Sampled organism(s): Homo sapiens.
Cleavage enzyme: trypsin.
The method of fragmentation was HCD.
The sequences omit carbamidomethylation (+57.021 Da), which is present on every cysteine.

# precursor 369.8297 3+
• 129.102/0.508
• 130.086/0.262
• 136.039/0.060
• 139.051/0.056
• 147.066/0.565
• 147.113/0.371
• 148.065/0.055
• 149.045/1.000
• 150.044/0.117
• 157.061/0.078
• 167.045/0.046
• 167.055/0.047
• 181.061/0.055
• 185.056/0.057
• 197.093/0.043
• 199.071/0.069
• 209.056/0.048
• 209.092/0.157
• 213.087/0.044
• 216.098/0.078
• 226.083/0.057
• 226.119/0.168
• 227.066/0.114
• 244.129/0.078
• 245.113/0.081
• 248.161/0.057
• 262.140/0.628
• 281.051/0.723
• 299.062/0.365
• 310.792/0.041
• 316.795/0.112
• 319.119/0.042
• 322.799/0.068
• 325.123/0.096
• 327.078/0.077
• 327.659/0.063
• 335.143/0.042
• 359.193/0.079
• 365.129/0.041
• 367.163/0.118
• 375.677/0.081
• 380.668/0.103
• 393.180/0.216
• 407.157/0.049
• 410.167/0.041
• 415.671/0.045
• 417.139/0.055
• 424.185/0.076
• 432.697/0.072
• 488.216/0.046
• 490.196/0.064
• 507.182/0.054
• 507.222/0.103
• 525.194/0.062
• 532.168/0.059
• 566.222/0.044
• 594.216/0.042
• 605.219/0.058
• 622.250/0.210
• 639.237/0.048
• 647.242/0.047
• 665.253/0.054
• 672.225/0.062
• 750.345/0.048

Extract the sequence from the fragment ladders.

From precursor m/z 369.8297 and charge 3+, the neutral mass comes to 1106.467 Da.

y series, C-terminal end first, starting from the mass of water plus a proton (19.018):
y1 147.113: +128.095 = K
y2 262.140: +115.027 = D
y3 393.180: +131.040 = M
y4 507.222: +114.042 = N
y5 622.250: +115.028 = D
y6 750.345: +128.095 = K
Gap between the last y ion and the whole peptide (MH+): 357.13 = unidentified residues

These steps get as far as <gap 357.13>KDNMDK, leaving the gaps open.

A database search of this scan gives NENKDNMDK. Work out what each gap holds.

357.13 = NEN (calculated 357.128)
Its calculated mass is 1106.466 Da, and the precursor gives 1106.467.

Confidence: very high, 99%
Peaks accounted for:
129.102 y1-H2O+
130.086 y1-NH3+
147.113 y1+
197.093 y3++
216.098 a2+
226.083 b2-H2O+
227.066 b2-NH3+
244.129 y2-H2O+
245.113 y2-NH3+
262.140 y2+
367.163 y6-NH3++
375.677 y6++
393.180 y3+
424.185 y7-NH3++
432.697 y7++
488.216 y8-H2O++
490.196 y4-NH3+
507.222 y4+
605.219 y5-NH3+
622.250 y5+
750.345 y6+